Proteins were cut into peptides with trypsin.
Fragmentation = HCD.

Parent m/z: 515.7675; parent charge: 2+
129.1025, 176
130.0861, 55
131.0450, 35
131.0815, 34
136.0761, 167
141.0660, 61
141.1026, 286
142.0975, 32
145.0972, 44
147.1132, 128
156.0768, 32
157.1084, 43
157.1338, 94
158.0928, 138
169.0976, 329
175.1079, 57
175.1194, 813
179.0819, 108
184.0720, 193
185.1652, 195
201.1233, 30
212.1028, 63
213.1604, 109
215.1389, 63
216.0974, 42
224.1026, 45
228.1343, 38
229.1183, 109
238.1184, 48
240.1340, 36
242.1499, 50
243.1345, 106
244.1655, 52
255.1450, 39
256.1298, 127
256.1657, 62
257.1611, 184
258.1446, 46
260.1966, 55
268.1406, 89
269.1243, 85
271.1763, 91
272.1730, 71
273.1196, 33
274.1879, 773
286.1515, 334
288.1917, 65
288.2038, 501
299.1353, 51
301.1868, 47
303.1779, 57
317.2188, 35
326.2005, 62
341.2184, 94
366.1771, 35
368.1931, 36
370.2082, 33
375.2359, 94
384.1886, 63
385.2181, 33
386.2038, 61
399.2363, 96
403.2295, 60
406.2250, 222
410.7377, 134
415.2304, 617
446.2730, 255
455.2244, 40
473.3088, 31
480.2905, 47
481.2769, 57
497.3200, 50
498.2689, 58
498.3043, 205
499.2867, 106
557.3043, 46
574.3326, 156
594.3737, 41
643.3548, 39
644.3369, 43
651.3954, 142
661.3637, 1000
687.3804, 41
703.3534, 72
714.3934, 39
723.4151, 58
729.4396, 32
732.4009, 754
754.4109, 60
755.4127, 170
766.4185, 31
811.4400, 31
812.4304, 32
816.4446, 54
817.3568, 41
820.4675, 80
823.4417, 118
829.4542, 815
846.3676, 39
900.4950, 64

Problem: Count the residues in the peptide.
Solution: The peptide has 10 residues.

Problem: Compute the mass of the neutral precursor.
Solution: Neutral mass = 2 × (m/z − 1.00728) = 1029.520 Da.

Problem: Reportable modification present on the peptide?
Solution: Reportable modification: yes; carbamylation on the N-terminus.

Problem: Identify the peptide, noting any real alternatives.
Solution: (+43.01)-SAPASQASLR (0.99)

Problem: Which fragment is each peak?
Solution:
| m/z | ion |
|---|---|
| 131.0450 | b1 |
| 141.1026 | internal-AP-CO |
| 157.1084 | y1-H2O |
| 158.0928 | y1-NH3 |
| 169.0976 | internal-AP |
| 175.1194 | y1 |
| 184.0720 | b2-H2O |
| 201.1233 | internal-SL |
| 216.0974 | internal-SQ |
| 238.1184 | internal-PAS-H2O |
| 240.1340 | internal-APA |
| 256.1298 | internal-PAS |
| 271.1763 | y2-NH3 |
| 288.2038 | y2 |
| 299.1353 | b3 |
| 375.2359 | y3 |
| 384.1886 | internal-PASQ |
| 406.2250 | y8-H2O^2 |
| 415.2304 | y8^2 |
| 446.2730 | y4 |
| 455.2244 | internal-PASQA |
| 557.3043 | y5-NH3 |
| 574.3326 | y5 |
| 643.3548 | y6-H2O |
| 644.3369 | y6-NH3 |
| 661.3637 | y6 |
| 714.3934 | y7-H2O |
| 732.4009 | y7 |
| 811.4400 | y8-H2O |
| 812.4304 | y8-NH3 |
| 829.4542 | y8 |
| 900.4950 | y9 |

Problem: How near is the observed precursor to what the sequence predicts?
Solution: We calculate m/z 515.7674, so the error is +0.1 ppm.

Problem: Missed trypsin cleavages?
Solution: No.

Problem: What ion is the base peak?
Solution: The signal at m/z 661.3637 is annotated y6: the last 6 residues (SQASLR), charge 1+.